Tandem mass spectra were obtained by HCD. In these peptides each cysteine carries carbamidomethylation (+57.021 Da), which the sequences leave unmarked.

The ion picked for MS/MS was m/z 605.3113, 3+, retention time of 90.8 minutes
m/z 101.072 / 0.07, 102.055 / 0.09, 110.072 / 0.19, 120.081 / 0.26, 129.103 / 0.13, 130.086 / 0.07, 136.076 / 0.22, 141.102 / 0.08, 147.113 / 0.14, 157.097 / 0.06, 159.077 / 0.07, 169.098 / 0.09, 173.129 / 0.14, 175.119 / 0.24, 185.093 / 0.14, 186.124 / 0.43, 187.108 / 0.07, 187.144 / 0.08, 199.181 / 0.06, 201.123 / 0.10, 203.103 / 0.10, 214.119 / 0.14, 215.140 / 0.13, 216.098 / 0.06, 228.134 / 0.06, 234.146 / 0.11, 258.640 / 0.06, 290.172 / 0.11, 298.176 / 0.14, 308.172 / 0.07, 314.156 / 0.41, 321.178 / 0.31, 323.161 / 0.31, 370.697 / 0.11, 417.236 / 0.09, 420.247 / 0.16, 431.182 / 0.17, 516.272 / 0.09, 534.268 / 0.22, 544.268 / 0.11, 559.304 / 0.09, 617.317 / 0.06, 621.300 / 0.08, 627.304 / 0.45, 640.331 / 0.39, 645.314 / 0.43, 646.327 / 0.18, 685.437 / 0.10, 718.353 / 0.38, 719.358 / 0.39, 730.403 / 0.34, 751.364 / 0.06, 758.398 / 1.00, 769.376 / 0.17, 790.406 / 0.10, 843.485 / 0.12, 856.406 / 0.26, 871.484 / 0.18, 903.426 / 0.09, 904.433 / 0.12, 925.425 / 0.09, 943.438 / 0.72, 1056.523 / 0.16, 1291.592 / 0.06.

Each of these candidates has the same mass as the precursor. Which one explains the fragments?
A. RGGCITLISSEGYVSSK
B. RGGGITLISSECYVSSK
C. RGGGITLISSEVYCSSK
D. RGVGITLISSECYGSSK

Choice A (RGGCITLISSEGYVSSK). Matched b and y ion counts: 16 for A, 4 for B, 3 for C and 4 for D.

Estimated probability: 0.99
Marked peaks: 102.055 -> imm(E) | 129.103 -> y1-H2O | 130.086 -> y1-NH3 | 136.076 -> imm(Y) | 147.113 -> y1 | 169.098 -> VS-H2O internal | 173.129 -> IS-CO internal | 187.108 -> VS internal | 187.144 -> IT-CO internal | 201.123 -> IS internal | 215.140 -> IT internal | 216.098 -> b4^2 | 234.146 -> y2 | 314.156 -> b6-H2O^2 | 321.178 -> y3 | 323.161 -> b6^2 | 370.697 -> b7-H2O^2 | 420.247 -> y4 | 431.182 -> b4 | 516.272 -> a5 | 534.268 -> y15^3 | 544.268 -> b5 | 617.317 -> a6 | 627.304 -> b6-H2O | 640.331 -> y6 | 645.314 -> b6 | 730.403 -> a7 | 751.364 -> y7-H2O | 758.398 -> b7 | 769.376 -> y7 | 843.485 -> a8 | 856.406 -> y8 | 871.484 -> b8 | 925.425 -> y9-H2O | 943.438 -> y9 | 1056.523 -> y10